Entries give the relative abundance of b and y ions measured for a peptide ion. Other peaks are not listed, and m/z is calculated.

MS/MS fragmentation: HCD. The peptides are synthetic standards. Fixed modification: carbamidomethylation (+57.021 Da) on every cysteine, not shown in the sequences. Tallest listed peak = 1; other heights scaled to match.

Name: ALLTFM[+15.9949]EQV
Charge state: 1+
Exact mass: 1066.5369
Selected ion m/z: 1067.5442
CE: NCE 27
m/e;norm. int.;label
246.145;0.110;y2
298.213;0.110;b3
375.187;0.180;y3
399.260;0.170;b4
522.223;1.000;y4
546.329;0.280;b5
669.291;0.690;y5
693.364;0.610;b6
770.339;0.540;y6
822.407;0.590;b7
883.423;0.460;y7
950.465;0.780;b8
END

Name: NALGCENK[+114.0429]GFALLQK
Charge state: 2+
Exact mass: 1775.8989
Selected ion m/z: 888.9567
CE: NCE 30
m/e;norm. int.;label
147.113;0.280;y1
186.087;0.510;b2
275.171;0.400;y2
299.171;0.620;b3
356.193;0.170;b4
388.255;0.430;y3
501.340;0.280;y4
572.377;0.250;y5
739.875;0.450;y12 2+
776.466;0.590;y7
796.417;1.000;y13 2+
831.935;0.430;y14 2+
1001.447;0.200;b8
1018.604;0.200;y8
1132.647;0.270;y9
1261.690;0.340;y10
1478.742;0.670;y12
END

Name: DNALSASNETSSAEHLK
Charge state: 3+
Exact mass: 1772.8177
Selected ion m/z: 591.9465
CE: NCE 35
m/e;norm. int.;label
147.113;1.000;y1
230.077;0.860;b2
260.197;0.570;y2
301.114;0.440;b3
386.203;0.030;y7 2+
397.256;0.130;y3
414.198;0.030;b4
501.249;0.020;y9 2+
526.298;0.070;y4
558.270;0.060;y10 2+
597.336;0.080;y5
601.786;0.090;y11 2+
637.305;0.030;y12 2+
680.821;0.090;y13 2+
684.367;0.120;y6
737.363;0.050;y14 2+
771.400;0.260;y7
872.447;0.280;y8
1001.490;0.080;y9
1115.533;0.050;y10
1202.565;0.050;y11
END

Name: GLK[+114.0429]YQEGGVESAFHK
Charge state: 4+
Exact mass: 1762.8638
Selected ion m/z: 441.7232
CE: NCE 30
m/e;norm. int.;label
147.113;0.240;y1
171.113;0.270;b2
207.129;0.040;b3 2+
216.124;0.010;y3 2+
251.642;0.040;y4 2+
284.172;0.450;y2
295.158;0.120;y5 2+
359.680;0.140;y6 2+
409.214;0.160;y7 2+
413.251;0.630;b3
431.240;0.330;y3
437.725;0.150;y8 2+
466.235;0.440;y9 2+
474.233;0.020;b8 2+
502.277;0.280;y4
530.757;0.100;y10 2+
576.314;0.190;b4
589.309;0.980;y5
718.352;1.000;y6
817.420;0.090;y7
833.415;0.060;b6
874.442;0.080;y8
931.463;0.130;y9
947.458;0.030;b8
1060.506;0.040;y10
END

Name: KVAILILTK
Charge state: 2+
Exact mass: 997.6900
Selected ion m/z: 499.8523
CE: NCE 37
m/e;norm. int.;label
147.113;0.516;y1
228.171;0.129;b2
248.160;0.871;y2
299.208;0.161;b3
361.245;0.839;y3
412.292;0.194;b4
474.329;0.452;y4
525.376;0.322;b5
587.413;0.387;y5
638.460;0.290;b6
700.497;0.194;y6
751.544;0.065;b7
771.534;1.000;y7
870.602;0.355;y8
END

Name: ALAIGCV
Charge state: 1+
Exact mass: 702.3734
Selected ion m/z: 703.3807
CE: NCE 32
m/e;norm. int.;label
185.128;0.400;b2
256.166;1.000;b3
278.117;0.320;y2
335.138;0.200;y3
369.250;0.070;b4
426.271;0.050;b5
448.222;0.120;y4
519.260;0.050;y5
586.302;0.020;b6
632.344;0.010;y6
END

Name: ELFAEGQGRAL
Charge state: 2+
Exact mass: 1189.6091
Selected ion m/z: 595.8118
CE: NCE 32
m/e;norm. int.;label
132.102;0.260;y1
203.139;0.200;y2
243.134;0.470;b2
390.202;0.110;b3
416.262;0.220;y4
461.239;0.040;b4
474.749;0.040;y9 2+
544.320;0.100;y5
601.342;1.000;y6
730.384;0.920;y7
801.421;0.870;y8
948.490;0.810;y9
1059.522;0.080;b10
END

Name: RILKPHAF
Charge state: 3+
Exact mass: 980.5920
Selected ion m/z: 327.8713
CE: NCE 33
m/e;norm. int.;label
166.086;0.840;y1
236.121;0.240;y4 2+
237.123;0.100;y2
270.192;1.000;b2
304.716;0.080;b5 2+
373.245;0.740;b6 2+
374.182;0.530;y3
383.277;0.530;b3
408.764;0.050;b7 2+
471.235;0.320;y4
511.371;0.290;b4
END

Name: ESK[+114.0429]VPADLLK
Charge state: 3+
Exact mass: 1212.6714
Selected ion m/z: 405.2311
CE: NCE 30
m/e;norm. int.;label
147.113;0.180;y1
217.082;0.020;b2
230.114;0.020;b3 2+
260.197;0.130;y2
328.703;0.510;y6 2+
373.281;0.130;y3
459.220;0.130;b3
488.308;0.200;y4
558.288;0.020;b4
559.345;0.310;y5
656.398;1.000;y6
755.466;0.030;y7
END